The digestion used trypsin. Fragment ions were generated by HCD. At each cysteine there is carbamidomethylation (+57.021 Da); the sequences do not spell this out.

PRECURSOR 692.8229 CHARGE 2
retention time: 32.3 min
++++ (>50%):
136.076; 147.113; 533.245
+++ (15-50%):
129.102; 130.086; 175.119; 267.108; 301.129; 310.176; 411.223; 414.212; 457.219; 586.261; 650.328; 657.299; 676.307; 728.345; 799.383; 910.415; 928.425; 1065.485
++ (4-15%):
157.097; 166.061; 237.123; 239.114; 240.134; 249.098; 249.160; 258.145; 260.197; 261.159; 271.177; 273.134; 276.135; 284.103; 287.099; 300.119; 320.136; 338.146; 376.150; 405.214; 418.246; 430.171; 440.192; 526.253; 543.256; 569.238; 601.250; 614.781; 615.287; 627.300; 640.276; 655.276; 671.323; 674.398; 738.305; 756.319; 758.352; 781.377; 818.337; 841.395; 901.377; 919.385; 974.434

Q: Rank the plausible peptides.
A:
  (carb)-LYHEATTDTYK	almost certain, 99%

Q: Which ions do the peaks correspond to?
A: 136.076 (Imm-Y), 147.113 (y1), 533.245 (y9²⁺), 129.102 (a1), 799.383 (y7), 928.425 (y8), 130.086 (y1-NH3), 310.176 (y2), 411.223 (y3), 301.129 (internal-YH), 457.219 (b3), 267.108 (internal-HE), 1065.485 (y9), 728.345 (y6), 586.261 (b4), 657.299 (b5), 910.415 (y8-H2O), 273.134 (internal-YH-CO), 430.171 (internal-YHE), 157.097 (b1), 338.146 (internal-HEA), 526.253 (y4), 249.098 (internal-HE-H2O), 615.287 (y10²⁺ 13C), 239.114 (internal-HE-CO), 627.300 (y5), 320.136 (internal-HEA-H2O), 758.352 (b6), 781.377 (y7-H2O), 614.781 (y10²⁺)